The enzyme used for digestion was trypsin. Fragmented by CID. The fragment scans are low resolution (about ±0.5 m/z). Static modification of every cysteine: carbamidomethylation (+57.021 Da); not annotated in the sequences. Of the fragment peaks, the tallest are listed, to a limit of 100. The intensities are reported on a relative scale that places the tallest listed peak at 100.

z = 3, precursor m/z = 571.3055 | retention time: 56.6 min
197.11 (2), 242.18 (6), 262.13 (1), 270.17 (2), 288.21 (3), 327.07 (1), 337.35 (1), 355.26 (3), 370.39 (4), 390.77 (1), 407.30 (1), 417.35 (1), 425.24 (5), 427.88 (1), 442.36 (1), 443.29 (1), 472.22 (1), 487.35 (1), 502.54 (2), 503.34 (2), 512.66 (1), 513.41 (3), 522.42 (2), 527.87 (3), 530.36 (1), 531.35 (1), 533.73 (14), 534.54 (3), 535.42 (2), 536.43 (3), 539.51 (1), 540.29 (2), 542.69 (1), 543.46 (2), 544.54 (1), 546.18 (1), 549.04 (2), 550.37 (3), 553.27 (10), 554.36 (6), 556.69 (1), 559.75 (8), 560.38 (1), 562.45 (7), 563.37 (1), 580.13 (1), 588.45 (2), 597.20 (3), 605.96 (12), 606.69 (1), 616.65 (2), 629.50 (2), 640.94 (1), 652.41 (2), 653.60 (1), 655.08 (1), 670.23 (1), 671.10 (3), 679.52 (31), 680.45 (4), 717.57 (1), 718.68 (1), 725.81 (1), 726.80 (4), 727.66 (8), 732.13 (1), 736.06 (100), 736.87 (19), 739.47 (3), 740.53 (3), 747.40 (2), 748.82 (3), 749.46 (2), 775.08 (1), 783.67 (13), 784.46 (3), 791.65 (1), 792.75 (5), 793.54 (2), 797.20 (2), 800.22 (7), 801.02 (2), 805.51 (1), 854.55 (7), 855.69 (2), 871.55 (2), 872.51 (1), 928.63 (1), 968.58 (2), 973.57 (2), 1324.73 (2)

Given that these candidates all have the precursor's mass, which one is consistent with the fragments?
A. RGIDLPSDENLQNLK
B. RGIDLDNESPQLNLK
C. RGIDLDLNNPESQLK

A = RGIDLPSDENLQNLK. Matching the b and y ions to the spectrum gives 17 for A, 10 for B and 8 for C.

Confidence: 0.98
Peaks accounted for:
197.11,b2-NH3
242.18,y2-H2O
370.39,b7^2+
425.24,b4-NH3
540.29,b10-H2O^2+
605.96,b11^2+
726.80,b13^2+
739.47,b7
783.67,b14^2+
854.55,b8
855.69,b8 M+1